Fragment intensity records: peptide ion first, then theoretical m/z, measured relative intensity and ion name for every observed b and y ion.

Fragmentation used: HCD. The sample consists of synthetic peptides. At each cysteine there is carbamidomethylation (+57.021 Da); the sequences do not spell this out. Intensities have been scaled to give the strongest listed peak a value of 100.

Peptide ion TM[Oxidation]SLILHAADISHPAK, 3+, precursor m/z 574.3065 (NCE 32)
147.113  9 y1;
218.150  5 y2;
249.090  27 b2;
270.150  1 y5++;
315.203  63 y3;
326.692  1 y6++;
336.122  8 b3;
384.206  1 y7++;
406.720  12 b7++;
419.725  1 y8++;
442.239  6 b8++;
449.206  5 b4;
452.262  6 y4;
455.243  2 y9++;
477.758  1 b9++;
523.773  41 y10++;
535.271  4 b10++;
539.294  10 y5;
562.291  8 b5;
580.315  25 y11++;
636.857  20 y12++;
652.378  13 y6;
675.375  3 b6;
693.399  16 y13++;
703.858  2 b13++;
736.915  100 y14++;
767.405  15 y7;
787.903  1 b15++;
810.432  14 y15++;
812.433  1 b7;
838.442  32 y8;
883.471  1 b8;
909.479  45 y9;
954.508  1 b9;
1046.538  23 y10;
1069.535  2 b10;
1159.622  11 y11;
1182.619  1 b11;
1269.651  3 b12;
1272.706  1 y12

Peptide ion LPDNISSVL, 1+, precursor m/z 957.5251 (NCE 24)
211.144  1 b2;
326.171  1 b3;
405.234  1 y4;
440.214  24 b4;
553.298  57 b5;
632.361  2 y6;
640.330  20 b6;
727.362  20 b7;
747.388  1 y7;
826.430  100 b8;
844.441  11 y8

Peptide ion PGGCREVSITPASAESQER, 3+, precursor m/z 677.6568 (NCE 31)
155.081  3 b2;
175.119  7 y1;
212.103  1 b3;
304.162  1 y2;
329.142  5 b6++;
378.677  10 b7++;
422.193  38 b8++;
432.220  2 y3;
439.204  1 y8++;
478.735  28 b9++;
487.731  66 y9++;
519.252  18 y4;
528.235  1 b5;
529.258  25 b10++;
538.254  12 y10++;
577.785  8 b11++;
613.303  3 b12++;
648.295  19 y5;
656.819  2 b13++;
657.277  3 b6;
719.332  18 y6;
756.346  7 b7;
806.364  52 y7;
830.418  1 y15++;
843.378  19 b8;
877.401  29 y8;
938.945  2 y17++;
956.462  26 b9;
967.455  5 y18++;
974.454  100 y9;
1057.510  28 b10;
1075.501  10 y10;
1188.585  1 y11;
1225.599  1 b12;
1275.618  1 y12

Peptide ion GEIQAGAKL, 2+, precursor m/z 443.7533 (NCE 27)
132.102  16 y1;
187.071  68 b2;
260.197  30 y2;
294.179  8 y6++;
300.155  21 b3;
331.234  5 y3;
350.721  32 y7++;
378.206  3 b8++;
388.255  42 y4;
428.214  5 b4;
459.293  100 y5;
499.251  6 b5;
556.273  3 b6;
587.351  81 y6;
627.310  7 b7;
700.435  79 y7

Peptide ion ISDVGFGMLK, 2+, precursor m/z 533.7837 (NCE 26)
147.113  7 y1;
201.123  29 b2;
260.197  5 y2;
316.150  20 b3;
376.212  2 y7++;
391.237  1 y3;
415.219  4 b4;
433.726  1 y8++;
448.259  6 y4;
472.240  1 b5;
477.242  1 y9++;
595.327  7 y5;
652.349  56 y6;
751.417  24 y7;
807.371  2 b8;
866.444  75 y8;
953.476  100 y9

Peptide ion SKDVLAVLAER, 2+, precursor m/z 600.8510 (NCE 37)
175.119  34 y1;
216.134  40 b2;
294.179  2 y5++;
304.162  4 y2;
331.161  49 b3;
357.213  1 b7++;
375.199  12 y3;
430.230  15 b4;
488.283  24 y4;
543.314  4 b5;
557.335  3 y10++;
587.351  35 y5;
614.351  2 b6;
658.388  98 y6;
713.419  1 b7;
771.472  100 y7;
870.541  47 y8;
985.568  98 y9

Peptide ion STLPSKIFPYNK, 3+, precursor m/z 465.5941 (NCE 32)
147.113  15 y1;
189.087  36 b2;
261.156  37 y2;
334.674  2 y5++;
424.219  14 y3;
455.263  10 y7++;
498.779  13 y8++;
521.272  100 y4;
547.306  70 y9++;
603.848  10 y10++;
614.351  2 b6;
668.340  54 y5;
727.435  9 b7;
781.424  26 y6;
874.503  1 b8;
909.519  12 y7;
996.551  25 y8;
1093.604  6 y9

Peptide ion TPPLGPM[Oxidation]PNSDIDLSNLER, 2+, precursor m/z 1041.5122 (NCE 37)
175.119  31 y1;
199.108  39 b2;
296.160  41 b3;
304.162  7 y2;
409.245  9 b4;
417.246  8 y3;
466.266  8 b5;
531.289  10 y4;
618.321  15 y5;
686.839  10 y12++;
710.354  2 b7;
731.405  100 y6;
760.357  2 y13++;
808.883  1 y14++;
846.432  22 y7;
942.462  4 y17++;
959.516  87 y8;
990.988  9 y18++;
1074.543  13 y9;
1161.575  20 y10;
1275.618  9 y11;
1372.670  82 y12;
1616.758  2 y14;
1673.780  3 y15;
1883.917  2 y17

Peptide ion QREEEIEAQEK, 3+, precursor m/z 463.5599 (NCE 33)
147.113  10 y1;
238.129  1 y4++;
272.130  3 b4++;
276.155  19 y2;
285.167  3 b2;
336.651  6 b5++;
359.193  2 y6++;
393.193  1 b6++;
404.214  7 y3;
414.210  4 b3;
475.251  47 y4;
543.252  25 b4;
604.294  68 y5;
630.807  2 y10++;
672.295  100 b5;
717.378  15 y6;
785.379  9 b6;
846.420  2 y7;
914.421  2 b7;
985.458  1 b8

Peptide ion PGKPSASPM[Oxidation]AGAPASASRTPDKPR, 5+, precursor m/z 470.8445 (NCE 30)
155.081  5 b2;
175.119  4 y1;
272.172  5 y2;
283.176  16 b3;
313.169  4 b7++;
361.695  12 b8++;
372.204  4 y10+++;
400.267  26 y3;
428.234  91 y12+++;
435.213  27 b9++;
451.913  2 y13+++;
478.767  11 y8++;
499.242  21 b11++;
514.286  16 y9++;
515.294  3 y4;
534.761  14 b12++;
538.298  7 b6;
557.802  80 y10++;
575.962  8 y17+++;
593.320  57 y11++;
612.346  2 y5;
618.806  2 b14++;
625.330  8 b7;
641.847  100 y12++;
677.365  7 y13++;
705.876  5 y14++;
741.395  5 y15++

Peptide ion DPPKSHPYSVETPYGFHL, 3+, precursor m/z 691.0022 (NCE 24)
132.102  22 y1;
213.087  32 b2;
269.161  41 y2;
367.187  26 y6++;
417.711  12 y7++;
461.725  24 b8++;
473.251  12 y4;
505.241  11 b9++;
554.775  24 b10++;
619.296  36 b11++;
636.314  11 y5;
662.326  85 b6;
669.820  50 b12++;
705.340  69 y12++;
733.367  93 y6;
834.414  48 y7;
929.960  100 y16++;
963.457  41 y8;
1062.526  13 y9;
1149.557  31 y10

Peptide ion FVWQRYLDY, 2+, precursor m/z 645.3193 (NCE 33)
182.081  25 y1;
247.144  20 b2;
297.108  24 y2;
359.195  2 b5++;
365.182  1 y5++;
410.192  1 y3;
433.223  2 b3;
440.727  1 b6++;
497.269  1 b7++;
522.251  5 y7++;
554.782  1 b8++;
573.255  1 y4;
717.383  10 b5;
729.357  20 y5;
857.415  33 y6;
880.446  18 b6;
993.531  11 b7;
1043.495  100 y7;
1108.557  12 b8;
1142.563  7 y8

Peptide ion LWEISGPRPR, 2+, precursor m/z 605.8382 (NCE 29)
175.119  45 y1;
272.172  88 y2;
300.171  50 b2;
391.735  38 y7++;
429.213  49 b3;
456.257  84 y8++;
549.296  100 y9++;
669.379  40 y6;
911.506  37 y8